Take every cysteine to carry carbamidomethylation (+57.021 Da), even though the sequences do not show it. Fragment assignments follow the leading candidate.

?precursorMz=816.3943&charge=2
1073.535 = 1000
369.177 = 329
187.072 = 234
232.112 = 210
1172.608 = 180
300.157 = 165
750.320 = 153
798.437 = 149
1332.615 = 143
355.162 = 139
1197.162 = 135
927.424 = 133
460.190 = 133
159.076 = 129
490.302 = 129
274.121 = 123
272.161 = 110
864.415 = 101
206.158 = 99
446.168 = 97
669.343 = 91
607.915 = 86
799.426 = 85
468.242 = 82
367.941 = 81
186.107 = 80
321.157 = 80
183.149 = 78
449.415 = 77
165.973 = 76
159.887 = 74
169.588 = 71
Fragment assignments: 750.320 -> y6, 1073.535 -> y9 +PIL, 1172.608 -> y10 +V, 1332.615 -> y11 +C, 187.072 -> b2 +DA, 300.157 -> b3 +I, 460.190 -> b4 +C, 159.076 -> a2, 272.161 -> a3, 274.121 -> int. IC, 669.343 -> int. PILSEE
Best match: DAICVPILSEEEEK
Certainty: probable
Modified residues: only the fixed ones | Calculated mass: 1630.7760 Da | Precursor mass error: -1.2 ppm | Explained intensity: 51% | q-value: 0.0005 | Precursor neutral mass: 1630.774 Da

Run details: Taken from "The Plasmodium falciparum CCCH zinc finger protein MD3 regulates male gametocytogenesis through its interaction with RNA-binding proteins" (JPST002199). Conditions of this sample: organism: Plasmodium falciparum. Protease for the digest: trypsin. Fragmentation mode: HCD.